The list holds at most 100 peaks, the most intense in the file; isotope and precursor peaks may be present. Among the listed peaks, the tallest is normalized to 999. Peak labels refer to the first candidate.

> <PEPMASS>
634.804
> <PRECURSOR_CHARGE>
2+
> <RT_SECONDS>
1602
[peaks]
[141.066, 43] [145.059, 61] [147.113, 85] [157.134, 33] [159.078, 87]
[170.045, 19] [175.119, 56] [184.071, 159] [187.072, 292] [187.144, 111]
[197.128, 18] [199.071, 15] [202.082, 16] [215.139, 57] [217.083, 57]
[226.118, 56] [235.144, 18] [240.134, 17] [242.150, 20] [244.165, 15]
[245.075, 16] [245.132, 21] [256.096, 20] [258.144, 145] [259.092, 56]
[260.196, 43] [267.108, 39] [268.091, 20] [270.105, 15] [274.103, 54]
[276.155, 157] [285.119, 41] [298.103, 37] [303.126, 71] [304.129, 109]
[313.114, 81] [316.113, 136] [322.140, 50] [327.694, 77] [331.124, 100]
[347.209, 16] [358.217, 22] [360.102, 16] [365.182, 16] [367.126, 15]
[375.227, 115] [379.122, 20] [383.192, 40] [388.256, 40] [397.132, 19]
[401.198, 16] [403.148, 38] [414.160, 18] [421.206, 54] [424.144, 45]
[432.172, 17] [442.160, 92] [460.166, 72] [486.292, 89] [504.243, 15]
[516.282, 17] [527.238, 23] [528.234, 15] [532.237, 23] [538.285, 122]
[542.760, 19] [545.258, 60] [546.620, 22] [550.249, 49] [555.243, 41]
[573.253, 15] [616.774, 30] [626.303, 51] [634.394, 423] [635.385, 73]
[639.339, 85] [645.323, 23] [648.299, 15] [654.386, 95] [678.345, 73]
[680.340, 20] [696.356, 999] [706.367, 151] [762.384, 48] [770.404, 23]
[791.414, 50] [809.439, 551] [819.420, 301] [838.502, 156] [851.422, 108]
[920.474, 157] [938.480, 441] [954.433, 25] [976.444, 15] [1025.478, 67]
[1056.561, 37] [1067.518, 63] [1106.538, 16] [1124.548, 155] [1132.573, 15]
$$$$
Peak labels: 147.113 (y1 +K), 276.155 (y2 +E), 375.227 (y3 +V), 538.285 (y4 +Y), 639.339 (y5 +T), 696.356 (y6 +G), 809.439 (y7 +I), 938.480 (y8 +E), 1067.518 (y9 +E), 1124.548 (y10 +G), 145.059 (b2 +GS), 202.082 (b3 +G), 331.124 (b4 +E), 460.166 (b5 +E), 573.253 (b6 +I), 258.144 (y2-H2O), 678.345 (y6-H2O), 920.474 (y8-H2O), 1106.538 (y10-H2O), 184.071 (b3-H2O), 313.114 (b4-H2O), 442.160 (b5-H2O), 555.243 (b6-H2O), 303.126 (a4), 432.172 (a5), 545.258 (a6), 141.066 (int GT-H2O), 159.078 (int GT), 187.072 (int GE), 259.092 (int EE), 274.103 (int SGE), 298.103 (int GEE-H2O), 304.129 (int GTY-H2O), 316.113 (int GEE), 322.140 (int GTY), 403.148 (int SGEE), 421.206 (int GTYV)
Top candidate: GSGEEIGTYVEK, 0.99
Calculated mass: 1267.5932 Da
Bonds covered: 10 of 11
Stretches of unproven order: G1-S2

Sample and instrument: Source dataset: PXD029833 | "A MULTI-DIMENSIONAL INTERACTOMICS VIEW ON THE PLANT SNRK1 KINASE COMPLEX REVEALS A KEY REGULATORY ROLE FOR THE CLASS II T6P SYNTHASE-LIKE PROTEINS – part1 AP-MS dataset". The sample material stems from Arabidopsis thaliana. Cleavage enzyme: trypsin.